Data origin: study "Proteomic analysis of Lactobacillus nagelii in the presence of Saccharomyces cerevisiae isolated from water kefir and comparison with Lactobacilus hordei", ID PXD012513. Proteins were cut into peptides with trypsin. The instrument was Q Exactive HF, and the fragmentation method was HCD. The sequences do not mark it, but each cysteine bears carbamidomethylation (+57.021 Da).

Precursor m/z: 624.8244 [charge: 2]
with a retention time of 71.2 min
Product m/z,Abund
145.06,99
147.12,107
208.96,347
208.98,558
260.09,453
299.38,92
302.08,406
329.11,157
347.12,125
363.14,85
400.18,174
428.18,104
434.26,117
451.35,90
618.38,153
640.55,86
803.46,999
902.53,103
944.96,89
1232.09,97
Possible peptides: {"SGDSVGQALSSLK": "very strong, 99%"}
Calculated monoisotopic mass: 1247.6357 Da; Mass error: -1.2 ppm; Protein match: YtxH domain-containing protein (BSQ49_08330, A0A3S6QQA0); Position in protein: 84-96; Species: Liquorilactobacillus hordei; Precursor neutral mass: 1247.634 Da; Residues the ladder does not order: S1-G2, G6-Q7, A8-L9, S10-L12
Fragment ions: [(145.06, "b2"), (147.12, "y1"), (260.09, "b3"), (329.11, "b4-H2O"), (347.12, "b4"), (428.18, "b5-H2O"), (434.26, "y4"), (618.38, "y6"), (803.46, "y8"), (902.53, "y9")]